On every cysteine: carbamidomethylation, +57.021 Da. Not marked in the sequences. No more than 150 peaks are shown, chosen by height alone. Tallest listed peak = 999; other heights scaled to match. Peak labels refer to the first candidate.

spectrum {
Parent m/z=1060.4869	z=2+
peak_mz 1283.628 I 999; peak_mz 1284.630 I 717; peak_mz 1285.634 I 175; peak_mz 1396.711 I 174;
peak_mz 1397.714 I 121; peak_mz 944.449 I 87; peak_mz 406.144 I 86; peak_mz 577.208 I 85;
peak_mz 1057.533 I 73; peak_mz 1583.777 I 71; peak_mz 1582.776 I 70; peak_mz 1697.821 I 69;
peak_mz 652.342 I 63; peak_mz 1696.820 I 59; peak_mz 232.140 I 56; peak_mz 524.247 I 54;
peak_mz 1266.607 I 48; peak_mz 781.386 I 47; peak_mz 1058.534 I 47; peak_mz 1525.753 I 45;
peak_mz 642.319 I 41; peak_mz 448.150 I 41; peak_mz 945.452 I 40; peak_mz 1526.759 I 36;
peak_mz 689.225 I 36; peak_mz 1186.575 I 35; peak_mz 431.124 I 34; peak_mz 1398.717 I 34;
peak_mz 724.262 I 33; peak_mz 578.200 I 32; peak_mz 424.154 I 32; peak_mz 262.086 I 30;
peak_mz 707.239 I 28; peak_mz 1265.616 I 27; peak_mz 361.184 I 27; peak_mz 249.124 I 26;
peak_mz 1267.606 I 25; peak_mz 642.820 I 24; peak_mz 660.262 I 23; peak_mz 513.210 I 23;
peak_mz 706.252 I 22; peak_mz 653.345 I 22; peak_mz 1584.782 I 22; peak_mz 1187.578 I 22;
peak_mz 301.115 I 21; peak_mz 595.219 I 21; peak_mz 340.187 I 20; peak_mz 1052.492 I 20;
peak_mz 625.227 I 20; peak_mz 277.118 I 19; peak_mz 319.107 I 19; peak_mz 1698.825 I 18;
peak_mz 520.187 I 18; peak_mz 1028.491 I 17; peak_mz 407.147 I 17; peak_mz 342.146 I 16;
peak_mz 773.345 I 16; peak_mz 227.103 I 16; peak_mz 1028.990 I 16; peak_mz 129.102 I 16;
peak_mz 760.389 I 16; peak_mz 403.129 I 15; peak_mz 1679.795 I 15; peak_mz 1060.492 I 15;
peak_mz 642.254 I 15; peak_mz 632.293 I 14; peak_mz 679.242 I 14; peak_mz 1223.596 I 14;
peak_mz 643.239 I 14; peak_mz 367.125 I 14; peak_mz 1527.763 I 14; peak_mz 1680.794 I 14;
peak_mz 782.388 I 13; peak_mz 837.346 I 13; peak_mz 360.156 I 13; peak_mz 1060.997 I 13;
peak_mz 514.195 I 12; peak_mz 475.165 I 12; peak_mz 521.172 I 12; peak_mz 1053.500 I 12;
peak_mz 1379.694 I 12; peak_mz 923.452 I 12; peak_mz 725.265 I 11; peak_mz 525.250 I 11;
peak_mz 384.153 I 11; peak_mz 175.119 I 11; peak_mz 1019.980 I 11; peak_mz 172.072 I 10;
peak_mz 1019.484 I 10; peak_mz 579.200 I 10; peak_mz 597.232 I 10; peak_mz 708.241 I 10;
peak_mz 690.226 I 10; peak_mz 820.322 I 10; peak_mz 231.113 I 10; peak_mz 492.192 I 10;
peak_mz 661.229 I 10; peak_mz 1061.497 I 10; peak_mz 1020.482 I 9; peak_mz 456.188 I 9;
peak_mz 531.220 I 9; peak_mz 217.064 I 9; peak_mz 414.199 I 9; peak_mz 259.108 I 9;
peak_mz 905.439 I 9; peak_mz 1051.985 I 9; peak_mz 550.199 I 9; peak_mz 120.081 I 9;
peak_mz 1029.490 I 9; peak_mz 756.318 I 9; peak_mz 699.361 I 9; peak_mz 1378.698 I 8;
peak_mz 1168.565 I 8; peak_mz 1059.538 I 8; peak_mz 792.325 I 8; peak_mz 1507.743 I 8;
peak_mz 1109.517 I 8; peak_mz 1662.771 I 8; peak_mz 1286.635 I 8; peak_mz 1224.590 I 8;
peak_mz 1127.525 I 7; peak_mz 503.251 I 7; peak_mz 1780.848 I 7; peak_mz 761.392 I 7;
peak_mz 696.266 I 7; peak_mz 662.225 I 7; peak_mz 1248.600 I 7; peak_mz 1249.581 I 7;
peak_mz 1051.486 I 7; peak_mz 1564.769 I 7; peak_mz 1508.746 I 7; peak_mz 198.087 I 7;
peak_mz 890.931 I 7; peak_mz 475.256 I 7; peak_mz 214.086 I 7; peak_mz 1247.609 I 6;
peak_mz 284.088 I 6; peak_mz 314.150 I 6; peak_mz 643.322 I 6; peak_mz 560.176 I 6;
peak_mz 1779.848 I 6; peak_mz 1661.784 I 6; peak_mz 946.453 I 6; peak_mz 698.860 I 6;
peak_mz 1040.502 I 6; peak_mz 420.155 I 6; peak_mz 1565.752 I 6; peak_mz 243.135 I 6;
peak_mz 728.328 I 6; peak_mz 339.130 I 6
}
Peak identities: [(175.119, "y1 +R"), (232.140, "y2 +G"), (361.184, "y3 +E"), (524.247, "y4 +Y"), (652.342, "y5 +K"), (781.386, "y6 +E"), (944.449, "y7 +Y"), (1057.533, "y8 +L"), (1186.575, "y9 +E"), (1283.628, "y10 +P"), (642.319, "y10^2"), (1396.711, "y11 +I"), (698.860, "y11^2"), (1525.753, "y12 +E"), (1582.776, "y13 +G"), (1696.820, "y14 +N"), (277.118, "b2 +EF"), (424.154, "b3 +M[Oxidation]"), (595.219, "b5 +NG"), (724.262, "b6 +E"), (837.346, "b7 +I"), (1040.502, "y8-17"), (1168.565, "y9-18"), (1265.616, "y10-18"), (1266.607, "y10-17"), (1378.698, "y11-18"), (1379.694, "y11-17"), (1507.743, "y12-18"), (1564.769, "y13-18"), (1565.752, "y13-17"), (1679.795, "y14-17"), (1779.848, "y15-64"), (259.108, "b2-18"), (360.156, "b3-64"), (406.144, "b3-18"), (520.187, "b4-18"), (521.172, "b4-17"), (531.220, "b5-64"), (577.208, "b5-18"), (660.262, "b6-64"), (706.252, "b6-18"), (707.239, "b6-17"), (773.345, "b7-64"), (820.322, "b7-17"), (249.124, "a2"), (696.266, "a6"), (1028.491, "precursor-64^2"), (1051.486, "precursor-18^2"), (1060.492, "precursor^2"), (172.072, "internal NG"), (227.103, "internal PE"), (243.135, "internal EI"), (262.086, "internal M[Oxidation]N"), (301.115, "internal NGE"), (319.107, "internal M[Oxidation]NG"), (340.187, "internal EIP"), (414.199, "internal NGEI"), (448.150, "internal M[Oxidation]NGE"), (503.251, "internal PELY"), (632.293, "internal PELYE"), (760.389, "internal PELYEK"), (120.081, "immonium F"), (407.147, "b3-18 M+1"), (525.250, "y4 M+1"), (642.820, "y10^2 M+1"), (643.322, "y10^2 M+2"), (653.345, "y5 M+1"), (699.361, "y11^2 M+1"), (708.241, "b6-17 M+1"), (725.265, "b6 M+1"), (761.392, "internal PELYEK M+1"), (782.388, "y6 M+1"), (945.452, "y7 M+1"), (946.453, "y7 M+2"), (1028.990, "precursor-64^2 M+1"), (1029.490, "precursor-64^2 M+2"), (1051.985, "precursor-18^2 M+1"), (1052.492, "precursor-18^2 M+2"), (1058.534, "y8 M+1"), (1059.538, "y8 M+2"), (1060.997, "precursor^2 M+1"), (1061.497, "precursor^2 M+2"), (1187.578, "y9 M+1"), (1267.606, "y10-17 M+1"), (1284.630, "y10 M+1"), (1285.634, "y10 M+2"), (1286.635, "y10 M+3"), (1397.714, "y11 M+1"), (1398.717, "y11 M+2"), (1508.746, "y12-18 M+1"), (1526.759, "y12 M+1"), (1527.763, "y12 M+2"), (1583.777, "y13 M+1"), (1584.782, "y13 M+2"), (1680.794, "y14-17 M+1"), (1697.821, "y14 M+1"), (1698.825, "y14 M+2"), (1780.848, "y15-64 M+1")]
Top hit: EFM[Oxidation]NGEIPELYEKYEGR (prob. 0.99)
Modified residues: oxidation on M3 | Chemical formula: C94H138N22O32S | Precursor mass error: +1.1 ppm | Explained intensity: 88%

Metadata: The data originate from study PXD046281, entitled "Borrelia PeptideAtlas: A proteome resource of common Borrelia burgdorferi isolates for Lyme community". In terms of species, the sample is from Borreliella burgdorferi. Sample details: run type: fraction series; strain: B31-5A4; extract: total proteome, high pH reversed-phase fractionation; fraction: fraction 10.